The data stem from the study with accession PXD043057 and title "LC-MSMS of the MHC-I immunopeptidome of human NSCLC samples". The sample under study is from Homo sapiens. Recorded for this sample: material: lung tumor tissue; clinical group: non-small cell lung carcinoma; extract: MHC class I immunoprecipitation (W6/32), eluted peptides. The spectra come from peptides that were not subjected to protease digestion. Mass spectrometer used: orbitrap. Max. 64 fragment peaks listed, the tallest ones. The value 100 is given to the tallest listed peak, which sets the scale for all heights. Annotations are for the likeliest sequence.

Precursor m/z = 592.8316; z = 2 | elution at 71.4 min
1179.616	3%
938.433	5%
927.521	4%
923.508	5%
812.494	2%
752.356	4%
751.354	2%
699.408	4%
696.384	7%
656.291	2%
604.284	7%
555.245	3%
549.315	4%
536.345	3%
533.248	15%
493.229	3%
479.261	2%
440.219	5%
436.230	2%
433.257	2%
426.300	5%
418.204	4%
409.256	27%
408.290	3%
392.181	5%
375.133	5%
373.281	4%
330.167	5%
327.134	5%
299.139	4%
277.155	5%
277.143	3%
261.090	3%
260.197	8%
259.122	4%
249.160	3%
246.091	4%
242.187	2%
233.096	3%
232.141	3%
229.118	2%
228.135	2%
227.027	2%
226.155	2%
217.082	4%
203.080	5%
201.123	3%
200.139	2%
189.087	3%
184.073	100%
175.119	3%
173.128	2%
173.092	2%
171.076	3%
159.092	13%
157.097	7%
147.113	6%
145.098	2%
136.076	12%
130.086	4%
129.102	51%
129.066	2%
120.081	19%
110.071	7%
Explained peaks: {"y1": 147.113, "y2": 260.197, "y3": 373.281, "y4": 536.345, "y5": 699.408, "y6": 812.494, "y7": 927.521, "b2": 157.097, "y1-NH3": 130.086, "y2-H2O": 242.187, "a2": 129.102, "int. TDL": 330.167, "int. DLY": 392.181, "int. LYY": 440.219, "int. TDLY": 493.229, "int. DLYY": 555.245, "imm(Y)": 136.076}
First choice: GVTDLYYILK
Conf.: very high, 99%
Modifications: none
Monoisotopic mass: 1183.6489 Da
Mass error: -0.2 ppm
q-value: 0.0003
From protein: LIM domain-binding protein 2 (LDB2, O43679)
Taxon: Homo sapiens
Observed mass: 1183.649 Da
Another precursor seems to contribute: MENLFINRF, 2+, precursor 592.30. Ions: b2 261.090, b3 375.133, y3 436.230, y4 549.315, y5 696.384, y7 923.508